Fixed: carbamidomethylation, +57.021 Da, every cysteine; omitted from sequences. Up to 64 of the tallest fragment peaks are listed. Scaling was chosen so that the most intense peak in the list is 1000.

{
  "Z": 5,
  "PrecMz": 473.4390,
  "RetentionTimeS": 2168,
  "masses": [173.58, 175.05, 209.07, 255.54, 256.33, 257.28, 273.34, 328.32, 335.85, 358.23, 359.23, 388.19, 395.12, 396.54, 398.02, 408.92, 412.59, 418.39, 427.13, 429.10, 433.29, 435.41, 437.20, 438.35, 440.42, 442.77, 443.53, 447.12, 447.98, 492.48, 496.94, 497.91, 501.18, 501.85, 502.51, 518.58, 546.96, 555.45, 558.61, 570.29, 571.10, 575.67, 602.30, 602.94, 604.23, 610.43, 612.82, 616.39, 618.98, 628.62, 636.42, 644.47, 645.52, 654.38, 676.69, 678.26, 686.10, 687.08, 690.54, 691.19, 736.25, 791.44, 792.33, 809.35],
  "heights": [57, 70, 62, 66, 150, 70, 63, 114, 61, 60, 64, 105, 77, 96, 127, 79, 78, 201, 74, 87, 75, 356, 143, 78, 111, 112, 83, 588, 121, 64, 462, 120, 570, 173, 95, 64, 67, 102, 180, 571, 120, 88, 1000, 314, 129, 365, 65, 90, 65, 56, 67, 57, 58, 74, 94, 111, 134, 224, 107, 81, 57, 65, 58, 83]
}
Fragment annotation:
395.12  y3 +TFK
496.94  y9^2
570.29  y10^2 +F
678.26  y12^2 +TD
209.07  b2 +HA
809.35  b7
555.45  b10^2 +KAT
612.82  b11^2 +D
ID: HAHGDQYKATDFVVDRAGTFK
Assignment confidence: 99%
Other possibilities: -
Intensity explained: 16%; Cleavages seen: 7 of 20; Species: Mus musculus; Precursor neutral mass: 2362.159 Da; Order not shown by the fragments: H1-A2, H3-Y7, K8-A9, V13-G18, T19-K21

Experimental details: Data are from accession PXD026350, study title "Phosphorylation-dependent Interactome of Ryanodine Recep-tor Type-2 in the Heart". Derived from Mus musculus. The study maps proteins that bind the cardiac ryanodine receptor RyR2 in mouse ventricles and asks how phosphorylation at serine 2814 changes these interactions. Wild-type ventricular lysates were pulled down with anti-RyR2 antibody, IgG isotype control or beads only. Parallel anti-RyR2 pull-downs were done from wild-type, S2814A (non-phosphorylatable) and S2814D (phosphomimetic) knock-in mice. Sample conditions: material: heart ventricle lysate. The sample was digested using trypsin. Spectra were acquired by CID fragmentation; the instrument was LTQ Orbitrap Discovery. Fragments were measured at unit resolution, so match them within 0.5 m/z.